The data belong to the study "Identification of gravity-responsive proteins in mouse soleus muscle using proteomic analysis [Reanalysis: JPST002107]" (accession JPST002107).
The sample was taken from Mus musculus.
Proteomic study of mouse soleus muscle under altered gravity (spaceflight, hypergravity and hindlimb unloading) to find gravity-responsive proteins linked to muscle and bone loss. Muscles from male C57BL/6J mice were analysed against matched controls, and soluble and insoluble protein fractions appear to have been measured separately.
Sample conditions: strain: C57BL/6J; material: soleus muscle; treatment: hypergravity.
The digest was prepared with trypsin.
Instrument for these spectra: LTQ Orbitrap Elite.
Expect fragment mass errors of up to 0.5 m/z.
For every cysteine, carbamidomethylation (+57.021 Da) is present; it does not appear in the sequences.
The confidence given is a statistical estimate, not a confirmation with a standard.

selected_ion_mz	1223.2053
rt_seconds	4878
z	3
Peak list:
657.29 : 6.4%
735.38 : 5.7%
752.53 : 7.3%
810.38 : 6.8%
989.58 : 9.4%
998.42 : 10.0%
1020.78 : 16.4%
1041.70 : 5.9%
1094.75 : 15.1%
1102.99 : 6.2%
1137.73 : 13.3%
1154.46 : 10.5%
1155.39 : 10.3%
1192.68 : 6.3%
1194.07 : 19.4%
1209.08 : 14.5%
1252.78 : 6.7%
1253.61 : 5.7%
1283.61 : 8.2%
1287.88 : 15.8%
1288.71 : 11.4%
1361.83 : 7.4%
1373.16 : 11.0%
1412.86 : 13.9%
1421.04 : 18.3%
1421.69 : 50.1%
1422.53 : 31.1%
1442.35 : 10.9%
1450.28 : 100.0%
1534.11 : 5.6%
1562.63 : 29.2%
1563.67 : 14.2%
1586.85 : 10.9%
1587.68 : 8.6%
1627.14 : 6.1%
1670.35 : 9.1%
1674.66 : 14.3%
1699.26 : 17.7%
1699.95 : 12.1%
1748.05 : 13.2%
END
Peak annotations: y5 = 657.29; y9 = 1137.73; y10 +D = 1252.78; y14 = 1586.85; y19^2 = 1020.78; y22^2 +PP[Oxidation]G = 1154.46; y25^2 +PP[Oxidation]G = 1287.88; y31^2 = 1534.11; y32^2 +G = 1562.63; b13 = 1094.75; b16 +PP[Oxidation]G = 1361.83; b23^2 = 998.42; b24^2 +S = 1041.70; b9-18 = 752.53; b10-17 = 810.38; y10 isotope = 1253.61; y14 isotope = 1587.68
Leading candidate: GSQGSQGPAGPP[Oxidation]GPP[Oxidation]GPP[Oxidation]GPP[Oxidation]GVSGGGYDFGFEGDFYR
Reliability: 0.25
Neutral mass: 3666.594 Da